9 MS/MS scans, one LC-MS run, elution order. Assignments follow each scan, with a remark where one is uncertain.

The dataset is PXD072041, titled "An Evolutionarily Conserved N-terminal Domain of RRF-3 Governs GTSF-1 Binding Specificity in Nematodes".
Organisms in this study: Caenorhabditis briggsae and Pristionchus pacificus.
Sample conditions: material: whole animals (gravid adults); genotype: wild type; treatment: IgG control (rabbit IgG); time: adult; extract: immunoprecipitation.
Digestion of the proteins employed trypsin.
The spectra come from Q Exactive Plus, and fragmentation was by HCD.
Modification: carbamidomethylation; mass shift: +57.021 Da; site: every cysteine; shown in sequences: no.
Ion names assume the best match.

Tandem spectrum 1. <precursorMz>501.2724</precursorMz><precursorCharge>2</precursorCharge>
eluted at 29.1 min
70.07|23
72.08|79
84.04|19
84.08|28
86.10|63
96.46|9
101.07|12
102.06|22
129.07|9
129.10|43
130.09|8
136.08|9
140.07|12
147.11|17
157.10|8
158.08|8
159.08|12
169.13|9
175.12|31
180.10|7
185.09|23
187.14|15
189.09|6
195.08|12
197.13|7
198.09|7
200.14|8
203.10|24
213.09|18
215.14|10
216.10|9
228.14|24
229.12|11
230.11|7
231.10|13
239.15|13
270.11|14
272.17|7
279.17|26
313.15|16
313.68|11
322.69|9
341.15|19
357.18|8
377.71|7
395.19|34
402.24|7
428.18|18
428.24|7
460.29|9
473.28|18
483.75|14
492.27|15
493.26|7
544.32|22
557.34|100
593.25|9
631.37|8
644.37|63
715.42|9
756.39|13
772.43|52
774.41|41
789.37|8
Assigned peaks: 175.12 (y1); 402.24 (y3); 473.28 (y4); 544.32 (y5); 774.41 (y7); 129.07 (b2); 228.14 (b3); 357.18 (b4); 756.39 (y7-H2O); 428.24 (y8-H2O++); 101.07 (a2); 200.14 (a3); 492.27 (parent-H2O++); 72.08 (immonium V); 84.04 (immonium E-H2O); 102.06 (immonium E)
Candidate: AGVETAAVQR
Conf.: high, 95%
Alternative assignments: none close
Molecular formula: C41H72N14O15
Precursor error: +0.1 ppm
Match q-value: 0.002
Source protein: Ribokinase (WBGene00110740, A0A454XXV5)
Location: 81-90
Precursor neutral mass: 1000.530 Da

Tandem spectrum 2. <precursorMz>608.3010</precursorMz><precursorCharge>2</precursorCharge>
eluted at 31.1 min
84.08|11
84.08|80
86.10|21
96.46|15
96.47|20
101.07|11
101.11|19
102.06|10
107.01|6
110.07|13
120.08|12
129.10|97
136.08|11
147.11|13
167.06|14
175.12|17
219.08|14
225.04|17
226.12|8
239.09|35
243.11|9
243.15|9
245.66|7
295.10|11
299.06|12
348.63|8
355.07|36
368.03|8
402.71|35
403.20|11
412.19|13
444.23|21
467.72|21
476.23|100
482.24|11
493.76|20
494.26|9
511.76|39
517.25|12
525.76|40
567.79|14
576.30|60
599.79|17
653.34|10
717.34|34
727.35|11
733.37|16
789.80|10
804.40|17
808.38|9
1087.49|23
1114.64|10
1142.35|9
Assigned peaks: 412.19 (y3); 717.34 (y6); 1087.49 (y9); 243.15 (b2); 733.37 (b6); 804.40 (b7); 402.71 (b7++); 476.23 (b8++); 525.76 (b9++); 653.34 (y6-CH4SO); 226.12 (b2-NH3); 482.24 (b4-NH3); 467.72 (b8-NH3++); 517.25 (b9-NH3++); 101.11 (a1); 576.30 (parent-CH4SO++); 599.79 (parent-NH3++); 84.08 (immonium K-NH3); 101.07 (immonium Q); 110.07 (immonium H); 120.08 (immonium F)
Candidate: KNQQPHAM[+15.9949]VF
Conf.: high, 90%
Alternative assignments: none close
Molecular formula: C53H82N16O15S
Precursor error: +0.7 ppm
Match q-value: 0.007
Precursor neutral mass: 1214.587 Da

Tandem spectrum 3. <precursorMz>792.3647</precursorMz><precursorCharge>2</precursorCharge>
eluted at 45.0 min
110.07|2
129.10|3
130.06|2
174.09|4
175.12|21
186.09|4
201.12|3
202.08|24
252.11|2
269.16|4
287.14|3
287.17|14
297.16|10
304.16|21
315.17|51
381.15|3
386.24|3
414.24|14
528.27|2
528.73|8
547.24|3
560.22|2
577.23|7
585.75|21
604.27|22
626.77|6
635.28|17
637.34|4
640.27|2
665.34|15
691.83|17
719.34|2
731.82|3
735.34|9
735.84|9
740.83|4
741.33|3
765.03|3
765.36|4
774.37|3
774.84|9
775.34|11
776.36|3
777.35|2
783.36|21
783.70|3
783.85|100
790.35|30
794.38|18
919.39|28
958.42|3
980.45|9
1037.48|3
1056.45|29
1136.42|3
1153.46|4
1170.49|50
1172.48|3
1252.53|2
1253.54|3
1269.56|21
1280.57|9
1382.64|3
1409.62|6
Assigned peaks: 175.12 (y1); 304.16 (y2); 547.24 (y4); 604.27 (y5); 790.35 (y6); 919.39 (y7); 1056.45 (y8); 528.73 (y8++); 1170.49 (y9); 585.75 (y9++); 1269.56 (y10); 635.28 (y10++); 1382.64 (y11); 691.83 (y11++); 735.34 (y12++); 202.08 (b2); 315.17 (b3); 414.24 (b4); 528.27 (b5); 665.34 (b6); 794.38 (b7); 980.45 (b8); 1037.48 (b9); 1280.57 (b11); 1409.62 (b12); 1153.46 (y9-NH3); 577.23 (y9-NH3++); 1252.53 (y10-NH3); 626.77 (y10-NH3++); 297.16 (b3-H2O); 776.36 (b7-H2O); 777.35 (b7-NH3); 174.09 (a2); 287.17 (a3); 386.24 (a4); 637.34 (a6); 783.36 (parent-H2O++); 783.85 (parent-NH3++); 201.12 (internal SL); 252.11 (internal NH); 381.15 (internal NHE); 110.07 (immonium H); 1253.54 (y10-NH3 iso1)
Candidate: NSLVNHEWGNEER
Conf.: very high, 99%
Alternative assignments: none close
Molecular formula: C66H98N22O24
Precursor error: +1.5 ppm
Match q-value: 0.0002
Source protein: Galectin (WBGene00305056, A0A8R1V3Q0)
Location: 204-216
Precursor neutral mass: 1582.715 Da

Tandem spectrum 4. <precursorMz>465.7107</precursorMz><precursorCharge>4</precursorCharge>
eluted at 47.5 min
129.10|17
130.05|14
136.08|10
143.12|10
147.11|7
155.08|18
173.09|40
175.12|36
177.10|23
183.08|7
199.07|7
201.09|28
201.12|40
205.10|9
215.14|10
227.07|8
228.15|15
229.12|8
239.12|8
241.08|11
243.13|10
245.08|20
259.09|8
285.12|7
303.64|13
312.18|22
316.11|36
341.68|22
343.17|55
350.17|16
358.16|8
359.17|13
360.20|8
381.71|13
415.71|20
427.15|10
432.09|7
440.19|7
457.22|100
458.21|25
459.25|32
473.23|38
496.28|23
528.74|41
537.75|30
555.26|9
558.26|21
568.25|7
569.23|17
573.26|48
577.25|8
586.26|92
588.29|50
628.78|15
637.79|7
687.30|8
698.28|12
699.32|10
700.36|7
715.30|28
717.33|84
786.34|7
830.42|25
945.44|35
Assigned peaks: 175.12 (y1); 312.18 (y2); 459.25 (y3); 588.29 (y4); 717.33 (y5); 359.17 (y5++); 830.42 (y6); 415.71 (y6++); 945.44 (y7); 473.23 (y7++); 537.75 (y8++); 573.26 (y9++); 637.79 (y10++); 228.15 (b2); 343.17 (b3); 457.22 (b4); 586.26 (b5); 715.30 (b6); 786.34 (b7); 699.32 (y5-H2O); 350.17 (y5-H2O++); 528.74 (y8-H2O++); 628.78 (y10-H2O++); 440.19 (b4-NH3); 568.25 (b5-H2O); 569.23 (b5-NH3); 285.12 (b5-NH3++); 698.28 (b6-NH3); 558.26 (a5); 687.30 (a6); 173.09 (internal EA-CO); 183.08 (internal EA-H2O); 201.09 (internal EA); 201.12 (internal DI-CO); 215.14 (internal IE-CO); 227.07 (internal ED-H2O); 229.12 (internal DI); 241.08 (internal EE-H2O); 243.13 (internal IE); 245.08 (internal ED); 259.09 (internal EE); 316.11 (internal AED); 358.16 (internal EDI)
Candidate: RADNEEAEDIEEFHR
Conf.: very high, 99%
Alternative assignments: none close
Molecular formula: C76H114N24O31
Precursor error: +3.0 ppm
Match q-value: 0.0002
Source protein: Uncharacterized protein (WBGene00093366, A0A2A6BXI2)
Location: 1531-1545
Precursor neutral mass: 1858.814 Da

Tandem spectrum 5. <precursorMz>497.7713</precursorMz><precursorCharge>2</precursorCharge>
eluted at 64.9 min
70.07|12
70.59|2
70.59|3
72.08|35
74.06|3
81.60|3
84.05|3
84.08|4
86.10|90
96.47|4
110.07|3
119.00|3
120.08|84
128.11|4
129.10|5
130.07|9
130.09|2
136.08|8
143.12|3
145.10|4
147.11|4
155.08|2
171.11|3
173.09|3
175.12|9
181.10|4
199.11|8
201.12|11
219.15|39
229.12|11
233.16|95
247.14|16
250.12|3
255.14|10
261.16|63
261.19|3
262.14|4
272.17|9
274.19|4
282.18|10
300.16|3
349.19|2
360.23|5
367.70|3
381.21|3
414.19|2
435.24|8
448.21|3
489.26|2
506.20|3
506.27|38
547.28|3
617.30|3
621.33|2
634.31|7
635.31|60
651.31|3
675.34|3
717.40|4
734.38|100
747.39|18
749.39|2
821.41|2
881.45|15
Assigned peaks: 175.12 (y1); 272.17 (y2); 435.24 (y3); 506.27 (y4); 635.31 (y5); 734.38 (y6); 367.70 (y6++); 881.45 (y7); 261.16 (b2); 360.23 (b3); 255.14 (y2-NH3); 617.30 (y5-H2O); 233.16 (a2); 201.12 (internal VE-CO); 219.15 (internal FV-CO); 229.12 (internal VE); 247.14 (internal FV); 300.16 (internal VEA); 70.07 (immonium P); 72.08 (immonium V); 84.05 (immonium E-H2O); 86.10 (immonium L/I); 120.08 (immonium F); 136.08 (immonium Y)
Candidate: LFVEAYPR
Conf.: very high, 99%
Alternative assignments: none close
Molecular formula: C48H71N11O12
Precursor error: -0.3 ppm
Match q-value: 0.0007
Source protein: Uncharacterized protein (WBGene00097752, A0A454XT31)
Location: 212-219
Precursor neutral mass: 993.528 Da

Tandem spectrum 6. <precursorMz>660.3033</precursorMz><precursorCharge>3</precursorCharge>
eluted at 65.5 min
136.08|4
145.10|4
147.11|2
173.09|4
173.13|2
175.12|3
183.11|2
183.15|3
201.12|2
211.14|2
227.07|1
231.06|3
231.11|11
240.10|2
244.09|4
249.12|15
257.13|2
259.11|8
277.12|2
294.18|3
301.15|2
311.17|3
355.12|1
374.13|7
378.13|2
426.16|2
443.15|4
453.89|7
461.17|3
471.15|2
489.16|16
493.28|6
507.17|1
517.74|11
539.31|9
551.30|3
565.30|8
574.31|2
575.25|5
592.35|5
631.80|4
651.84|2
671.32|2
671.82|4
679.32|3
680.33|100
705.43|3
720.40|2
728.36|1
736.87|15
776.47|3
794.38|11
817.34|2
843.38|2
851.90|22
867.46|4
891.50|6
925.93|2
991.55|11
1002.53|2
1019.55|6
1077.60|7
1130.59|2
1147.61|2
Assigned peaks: 175.12 (y1); 517.74 (y8++); 575.25 (y9++); 631.80 (y10++); 680.33 (y11++); 736.87 (y12++); 794.38 (y13++); 851.90 (y14++); 277.12 (b2); 507.17 (b4); 671.32 (y11-H2O++); 671.82 (y11-NH3++); 728.36 (y12-NH3++); 843.38 (y14-NH3++); 259.11 (b2-H2O); 374.13 (b3-H2O); 489.16 (b4-H2O); 249.12 (a2); 183.15 (internal LP-CO); 211.14 (internal LP); 231.06 (internal DD); 244.09 (internal DQ); 257.13 (internal QQ); 378.13 (internal FDD)
Candidate: EFDDLPLDQQSEACRR
Conf.: very high, 99%
Alternative assignments: none close
Molecular formula: C81H127N25O31S
Precursor error: +1.5 ppm
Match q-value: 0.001
Source protein: Calcium-transporting ATPase (WBGene00275943, A0A2A6BBJ4)
Location: 657-672
Precursor neutral mass: 1977.888 Da

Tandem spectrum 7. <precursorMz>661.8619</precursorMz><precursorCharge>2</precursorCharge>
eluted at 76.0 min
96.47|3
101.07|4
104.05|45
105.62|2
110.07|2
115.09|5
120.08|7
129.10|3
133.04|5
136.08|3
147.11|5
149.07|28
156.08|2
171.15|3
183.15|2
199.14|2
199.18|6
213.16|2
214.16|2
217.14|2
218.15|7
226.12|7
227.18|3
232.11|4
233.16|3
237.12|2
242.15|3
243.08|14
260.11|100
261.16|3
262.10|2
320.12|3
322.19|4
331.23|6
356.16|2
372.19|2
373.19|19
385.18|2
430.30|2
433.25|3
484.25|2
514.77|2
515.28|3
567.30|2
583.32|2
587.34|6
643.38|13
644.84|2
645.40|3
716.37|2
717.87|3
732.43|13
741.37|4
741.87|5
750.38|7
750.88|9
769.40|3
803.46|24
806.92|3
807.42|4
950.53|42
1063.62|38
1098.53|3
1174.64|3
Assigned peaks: 147.11 (y1); 218.15 (y2); 331.23 (y3); 430.30 (y4); 645.40 (y6); 732.43 (y7); 803.46 (y8); 950.53 (y9); 1063.62 (y10); 260.11 (b2); 373.19 (b3); 129.10 (y1-H2O); 1174.64 (y11-NH3); 587.34 (y11-H2O++); 243.08 (b2-NH3); 356.16 (b3-NH3); 232.11 (a2); 213.16 (internal VI); 214.16 (internal QI-CO); 233.16 (internal IF-CO); 242.15 (internal QI); 261.16 (internal IF); 101.07 (immonium Q); 104.05 (immonium M); 120.08 (immonium F)
Candidate: MQIFASNTVIAK
Conf.: very high, 99%
Alternative assignments: none close
Molecular formula: C59H99N15O17S
Precursor error: +2.1 ppm
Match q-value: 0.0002
Source protein: Large ribosomal subunit protein eL20 (WBGene00280219, A0A2A6CM02)
Location: 33-44
Precursor neutral mass: 1321.709 Da

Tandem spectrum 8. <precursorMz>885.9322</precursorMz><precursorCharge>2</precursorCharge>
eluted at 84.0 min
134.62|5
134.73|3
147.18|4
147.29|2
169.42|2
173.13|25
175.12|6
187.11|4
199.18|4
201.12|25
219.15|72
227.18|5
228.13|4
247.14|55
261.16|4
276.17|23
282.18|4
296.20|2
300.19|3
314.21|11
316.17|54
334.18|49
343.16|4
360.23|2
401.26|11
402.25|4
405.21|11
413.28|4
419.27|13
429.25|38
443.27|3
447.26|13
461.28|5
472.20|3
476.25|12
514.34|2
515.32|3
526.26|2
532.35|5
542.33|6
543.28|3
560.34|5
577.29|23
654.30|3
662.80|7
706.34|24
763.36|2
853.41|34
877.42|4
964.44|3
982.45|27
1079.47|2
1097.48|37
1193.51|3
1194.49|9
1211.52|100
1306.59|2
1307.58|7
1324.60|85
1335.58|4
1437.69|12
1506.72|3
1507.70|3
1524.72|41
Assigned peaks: 175.12 (y1); 276.17 (y2); 405.21 (y3); 476.25 (y4); 577.29 (y5); 706.34 (y6); 853.41 (y7); 982.45 (y8); 1097.48 (y9); 1211.52 (y10); 1324.60 (y11); 662.80 (y11++); 1437.69 (y12); 1524.72 (y13); 247.14 (b2); 334.18 (b3); 447.26 (b4); 560.34 (b5); 964.44 (y8-H2O); 1079.47 (y9-H2O); 1193.51 (y10-H2O); 1194.49 (y10-NH3); 1306.59 (y11-H2O); 1307.58 (y11-NH3); 654.30 (y11-NH3++); 1506.72 (y13-H2O); 1507.70 (y13-NH3); 316.17 (b3-H2O); 429.25 (b4-H2O); 542.33 (b5-H2O); 219.15 (a2); 419.27 (a4); 532.35 (a5); 877.42 (parent-NH3++); 173.13 (internal SI-CO); 187.11 (internal VS); 199.18 (internal IL-CO); 201.12 (internal SI); 227.18 (internal IL); 228.13 (internal LN); 282.18 (internal VSI-H2O); 296.20 (internal SIL-H2O); 300.19 (internal VSI); 314.21 (internal SIL); 343.16 (internal LND); 413.28 (internal VSIL); 472.20 (internal LNDE)
Candidate: FVSILNDEFETAETR
Conf.: very high, 99%
Alternative assignments: none close
Molecular formula: C78H119N19O28
Precursor error: +1.5 ppm
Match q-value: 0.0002
Precursor neutral mass: 1769.850 Da

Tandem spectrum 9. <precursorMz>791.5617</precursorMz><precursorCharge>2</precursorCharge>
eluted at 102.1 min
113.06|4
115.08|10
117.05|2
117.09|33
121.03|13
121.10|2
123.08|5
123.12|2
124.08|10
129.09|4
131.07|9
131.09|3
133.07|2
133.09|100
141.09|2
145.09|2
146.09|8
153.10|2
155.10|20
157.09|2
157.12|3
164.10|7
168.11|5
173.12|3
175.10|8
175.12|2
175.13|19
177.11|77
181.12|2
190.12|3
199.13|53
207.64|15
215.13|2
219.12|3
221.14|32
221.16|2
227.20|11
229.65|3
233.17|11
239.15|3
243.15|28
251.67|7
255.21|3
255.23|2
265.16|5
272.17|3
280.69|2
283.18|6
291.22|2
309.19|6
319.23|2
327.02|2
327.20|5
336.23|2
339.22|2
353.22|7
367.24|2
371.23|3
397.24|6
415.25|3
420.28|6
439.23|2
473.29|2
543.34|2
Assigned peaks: none
Candidate: not identified
Precursor neutral mass: 1581.109 Da